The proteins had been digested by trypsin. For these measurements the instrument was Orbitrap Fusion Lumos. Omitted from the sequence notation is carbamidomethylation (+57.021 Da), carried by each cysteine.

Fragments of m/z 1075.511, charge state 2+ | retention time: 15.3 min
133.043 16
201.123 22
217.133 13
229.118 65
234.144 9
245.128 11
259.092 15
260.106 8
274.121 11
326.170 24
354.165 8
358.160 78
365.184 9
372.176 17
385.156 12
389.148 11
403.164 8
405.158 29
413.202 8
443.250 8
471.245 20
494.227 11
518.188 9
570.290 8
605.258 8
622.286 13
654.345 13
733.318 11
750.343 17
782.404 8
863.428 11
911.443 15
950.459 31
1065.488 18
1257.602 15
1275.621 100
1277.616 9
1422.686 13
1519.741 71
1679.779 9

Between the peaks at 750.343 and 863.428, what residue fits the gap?
The peaks are 113.085 apart, matching leucine or isoleucine (L/I) with residue mass 113.084.

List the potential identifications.
1. VEELCPFPLDSLQQEMSK (99%)

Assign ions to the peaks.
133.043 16 imm. C(cam)
201.123 22 a2
217.133 13 int. PF-28
229.118 65 b2
234.144 9 y2
245.128 11 int. PF
259.092 15 int. EE
260.106 8 unknown
274.121 11 int. LC
326.170 24 int. PLD
354.165 8 int. EEL-18
358.160 78 b3
365.184 9 y3
372.176 17 int. EEL
385.156 12 int. ELC-18
389.148 11 int. QEM
403.164 8 int. ELC
405.158 29 int. CPF
413.202 8 int. PLDS
443.250 8 a4
471.245 20 b4
494.227 11 y4
518.188 9 unknown
570.290 8 int. PFPLD
605.258 8 y5-17
622.286 13 y5
654.345 13 int. PLDSLQ
733.318 11 y6-17
750.343 17 y6
782.404 8 unknown
863.428 11 y7
911.443 15 unknown
950.459 31 y8
1065.488 18 y9
1257.602 15 y11-18
1275.621 100 y11
1277.616 9 unknown
1422.686 13 y12
1519.741 71 y13
1679.779 9 y14

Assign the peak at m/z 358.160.
m/z 358.160 is identified as b3, representing the first 3 residues (VEE), charge 1+.